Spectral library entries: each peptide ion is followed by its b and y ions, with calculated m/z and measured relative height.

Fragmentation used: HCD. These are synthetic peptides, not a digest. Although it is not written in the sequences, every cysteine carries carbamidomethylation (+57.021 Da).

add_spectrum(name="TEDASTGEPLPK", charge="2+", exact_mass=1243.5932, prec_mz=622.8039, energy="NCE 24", moz=np.array([1143.553, 1014.510, 1001.442, 899.483, 828.446, 791.305, 741.414, 640.366, 583.345, 572.280, 507.759, 504.194, 454.302, 417.162, 414.727, 357.250, 346.124, 244.166, 231.098, 147.113]), int=np.array([26, 1000, 99, 326, 665, 55, 433, 378, 42, 42, 18, 105, 298, 313, 17, 25, 568, 377, 969, 39]), annotation=["y11", "y10", "b10", "y9", "y8", "b8", "y7", "y6", "y5", "y11 2+", "y10 2+", "b5", "y4", "b4", "y8 2+", "y3", "b3", "y2", "b2", "y1"])

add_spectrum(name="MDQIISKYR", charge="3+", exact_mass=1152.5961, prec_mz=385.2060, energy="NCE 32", moz=np.array([779.477, 666.393, 553.309, 511.785, 488.217, 466.277, 454.272, 390.242, 375.133, 338.182, 333.700, 277.158, 247.075, 233.642, 175.119]), int=np.array([404, 910, 1000, 52, 15, 160, 12, 58, 87, 224, 78, 70, 47, 11, 200]), annotation=["y6", "y5", "y4", "y8 2+", "b4", "y3", "y7 2+", "y6 2+", "b3", "y2", "y5 2+", "y4 2+", "b2", "y3 2+", "y1"])

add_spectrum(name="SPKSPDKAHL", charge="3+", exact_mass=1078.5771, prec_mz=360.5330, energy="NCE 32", moz=np.array([895.500, 767.405, 680.373, 583.320, 497.272, 496.780, 474.749, 468.293, 448.253, 400.219, 384.206, 340.690, 340.198, 313.187, 269.161, 249.140, 234.650, 185.092, 157.097, 132.102]), int=np.array([101, 492, 682, 317, 81, 104, 83, 481, 246, 568, 227, 273, 570, 517, 1000, 56, 110, 383, 800, 456]), annotation=["y8", "y7", "y6", "y5", "b5", "y9 2+", "b9 2+", "y4", "y8 2+", "b4", "y7 2+", "y6 2+", "y3", "b3", "y2", "b5 2+", "y4 2+", "b2", "b3 2+", "y1"])

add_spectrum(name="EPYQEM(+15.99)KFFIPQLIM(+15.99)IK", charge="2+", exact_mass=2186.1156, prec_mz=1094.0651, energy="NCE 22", moz=np.array([1780.898, 1669.906, 1667.814, 1540.863, 1393.828, 1329.618, 1265.733, 1216.534, 1118.664, 1069.466, 1029.544, 1021.012, 981.017, 971.596, 964.470, 922.398, 899.486, 890.953, 858.512, 835.456, 834.411, 794.303, 647.267, 633.400, 520.316, 518.225, 407.232, 260.197, 147.113]), int=np.array([57, 22, 20, 45, 29, 444, 120, 84, 141, 85, 400, 195, 228, 166, 73, 85, 42, 31, 1000, 26, 25, 44, 55, 52, 85, 31, 238, 49, 15]), annotation=["b14", "y13", "b13", "y12", "y11", "b10", "y10", "b9", "y9", "b8", "y16 2+", "b16 2+", "y15 2+", "y8", "b15 2+", "b7", "y14 2+", "b14 2+", "y7", "y13 2+", "b13 2+", "b6", "b5", "y5", "y4", "b4", "y3", "y2", "y1"])

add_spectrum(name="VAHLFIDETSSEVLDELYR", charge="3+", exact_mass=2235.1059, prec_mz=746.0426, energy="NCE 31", moz=np.array([1428.701, 1329.632, 1210.595, 1123.563, 1113.557, 1036.531, 1026.526, 925.478, 907.488, 808.420, 796.435, 695.336, 681.408, 665.320, 656.325, 600.798, 580.309, 568.324, 562.285, 557.282, 513.766, 463.243, 454.248, 451.266, 421.256, 398.721, 338.182, 308.172, 175.119, 171.113]), int=np.array([58, 126, 105, 158, 69, 192, 121, 216, 500, 1000, 123, 808, 156, 59, 93, 31, 309, 133, 38, 27, 103, 71, 31, 152, 96, 33, 191, 136, 136, 20]), annotation=["b13", "b12", "y10", "y9", "b10", "y8", "b9", "b8", "y7", "y6", "b7", "y5", "b6", "b12 2+", "y11 2+", "b11 2+", "y4", "b5", "y9 2+", "b10 2+", "b9 2+", "b8 2+", "y7 2+", "y3", "b4", "b7 2+", "y2", "b3", "y1", "b2"])

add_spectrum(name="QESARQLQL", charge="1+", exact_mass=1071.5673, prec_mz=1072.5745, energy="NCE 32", moz=np.array([941.480, 815.473, 813.421, 728.441, 700.337, 657.404, 572.279, 345.140, 260.160, 258.108]), int=np.array([606, 1000, 190, 107, 134, 109, 537, 82, 58, 116]), annotation=["b8", "y7", "b7", "y6", "b6", "y5", "b5", "b3", "y2", "b2"])

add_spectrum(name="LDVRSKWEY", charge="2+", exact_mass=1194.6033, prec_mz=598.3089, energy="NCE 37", moz=np.array([1082.526, 1014.537, 967.500, 885.494, 868.431, 712.330, 699.415, 571.320, 541.767, 507.772, 497.203, 484.253, 443.251, 328.187, 311.124, 229.118, 182.081]), int=np.array([361, 149, 269, 447, 186, 44, 1000, 119, 35, 286, 31, 615, 342, 38, 52, 285, 704]), annotation=["y8", "b8", "y7", "b7", "y6", "y5", "b6", "b5", "y8 2+", "b8 2+", "y3", "y7 2+", "b7 2+", "b3", "y2", "b2", "y1"])

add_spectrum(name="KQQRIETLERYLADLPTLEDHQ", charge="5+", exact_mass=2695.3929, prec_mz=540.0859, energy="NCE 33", moz=np.array([929.513, 872.971, 815.457, 742.337, 641.865, 641.289, 620.011, 582.316, 543.974, 528.205, 520.295, 499.293, 482.600, 442.751, 428.246, 420.198, 399.162, 392.227, 321.148, 284.135, 147.076]), int=np.array([211, 1000, 19, 89, 30, 164, 122, 959, 63, 243, 37, 25, 11, 19, 15, 77, 85, 80, 45, 104, 90]), annotation=["b15 2+", "b14 2+", "b13 2+", "y6", "b10 2+", "y5", "b15 3+", "b14 3+", "b13 3+", "y4", "b12 3+", "b8 2+", "b11 3+", "b7 2+", "b10 3+", "y7 2+", "y3", "b6 2+", "y5 2+", "y2", "y1"])

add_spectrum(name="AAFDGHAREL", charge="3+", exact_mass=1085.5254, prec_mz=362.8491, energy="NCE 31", moz=np.array([797.390, 682.363, 625.342, 508.251, 488.283, 472.733, 417.246, 399.199, 341.685, 313.174, 143.081, 132.102]), int=np.array([852, 995, 250, 108, 1000, 262, 245, 326, 395, 532, 201, 259]), annotation=["y7", "y6", "y5", "y9 2+", "y4", "y8 2+", "y3", "y7 2+", "y6 2+", "y5 2+", "b2", "y1"])

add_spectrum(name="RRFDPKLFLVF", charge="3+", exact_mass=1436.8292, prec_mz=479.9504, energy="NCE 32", moz=np.array([587.348, 575.305, 530.806, 457.272, 400.730, 288.156, 265.155, 166.086]), int=np.array([600, 432, 177, 139, 128, 1000, 134, 709]), annotation=["b9 2+", "b4", "b8 2+", "b7 2+", "b6 2+", "b4 2+", "y2", "y1"])

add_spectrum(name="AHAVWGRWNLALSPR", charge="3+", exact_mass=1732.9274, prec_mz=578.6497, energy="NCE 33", moz=np.array([1169.654, 1078.533, 956.531, 831.952, 778.411, 770.452, 763.423, 727.904, 688.373, 678.370, 656.409, 631.831, 596.312, 585.331, 565.288, 556.820, 543.325, 539.770, 478.769, 472.288, 389.709, 379.209, 359.204, 283.148, 280.140, 272.172, 272.166, 209.103, 175.119]), int=np.array([2, 3, 31, 14, 1, 16, 1000, 381, 1, 271, 17, 8, 13, 86, 6, 8, 43, 13, 2, 29, 5, 31, 22, 2, 177, 20, 20, 457, 24]), annotation=["y10", "b9", "y8", "y14 2+", "b7", "y7", "y13 2+", "y12 2+", "b12 2+", "y11 2+", "y6", "b11 2+", "b10 2+", "y10 2+", "b5", "y9 2+", "y5", "b9 2+", "y8 2+", "y4", "b7 2+", "b4", "y3", "b5 2+", "b3", "y2", "y5 2+", "b2", "y1"])

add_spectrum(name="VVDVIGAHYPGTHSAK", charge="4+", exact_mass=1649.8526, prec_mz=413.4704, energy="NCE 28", moz=np.array([997.485, 860.426, 726.865, 697.363, 669.352, 619.817, 600.310, 563.275, 543.289, 534.765, 499.246, 442.241, 430.717, 413.547, 375.853, 349.185, 333.167, 314.171, 305.182, 218.150, 199.144, 147.113]), int=np.array([36, 222, 214, 599, 171, 1000, 43, 636, 55, 77, 205, 20, 18, 125, 44, 49, 13, 90, 85, 12, 152, 48]), annotation=["y9", "y8", "y14 2+", "y7", "y13 2+", "y12 2+", "y6", "y11 2+", "y5", "y10 2+", "y9 2+", "y4", "y8 2+", "y12 3+", "y11 3+", "y7 2+", "y9 3+", "b3", "y3", "y2", "b2", "y1"])